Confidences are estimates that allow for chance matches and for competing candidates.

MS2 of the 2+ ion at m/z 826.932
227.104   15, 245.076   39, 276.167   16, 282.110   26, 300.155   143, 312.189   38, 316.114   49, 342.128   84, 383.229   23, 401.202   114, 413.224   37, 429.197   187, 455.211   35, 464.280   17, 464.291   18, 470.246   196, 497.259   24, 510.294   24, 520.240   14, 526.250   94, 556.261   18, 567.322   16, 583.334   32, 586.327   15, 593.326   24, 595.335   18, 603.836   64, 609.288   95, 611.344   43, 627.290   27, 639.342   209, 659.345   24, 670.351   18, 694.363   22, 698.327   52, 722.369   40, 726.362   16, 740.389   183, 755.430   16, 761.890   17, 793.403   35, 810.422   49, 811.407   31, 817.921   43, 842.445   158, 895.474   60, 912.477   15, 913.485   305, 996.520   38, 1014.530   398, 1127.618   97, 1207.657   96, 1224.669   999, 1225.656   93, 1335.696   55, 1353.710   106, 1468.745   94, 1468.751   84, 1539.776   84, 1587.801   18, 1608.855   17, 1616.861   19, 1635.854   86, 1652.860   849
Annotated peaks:
ion	m/z
y2 +TR	276.167
y3 +H	413.224
y4 +G	470.246
y5 +I	583.334
y8 +TTG	842.445
y9 +A	913.485
y10 +T	1014.530
y11 +L	1127.618
y12 +P	1224.669
y13 +E	1353.710
y14 +D	1468.745
y15 +A	1539.776
b3 +LAD	300.155
b4 +E	429.197
b5 +P	526.250
b6 +L	639.342
b7 +T	740.389
b8 +A	811.407
b9 +T	912.477
y9-H2O	895.474
y10-H2O	996.520
y12-NH3	1207.657
y12-H2O 2+	603.836
y13-H2O	1335.696
y14-NH3 2+	726.362
y15-NH3 2+	761.890
b7-H2O	722.369
b8-H2O	793.403
a4	401.202
a6	611.344
prec-H2O 2+	817.921
prec	1652.860
int. EP	227.104
int. DE	245.076
int. PLT	312.189
int. ADE	316.114
int. DEP	342.128
int. PLTA	383.229
int. DEPL	455.211
ID: LADEPLTATTGIGHTR [99%]
Modifications: none
Monoisotopic mass: 1651.8529 Da
Bonds covered: 13 of 15
Protein match: Glutamine--fructose-6-phosphate aminotransferase [isomerizing] (glmS, Q9ABV2)
Taxon: Caulobacter vibrioides
Precursor neutral mass: 1651.849 Da
Specificity: one end was not made by the enzyme
Order taken from the database: T10-G11, T15-R16

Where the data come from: The sample comes from Caulobacter vibrioides NA1000. Recorded for this sample: strain: NA1000; material: whole cells. Digestion: trypsin. Instrument used: timsTOF Pro.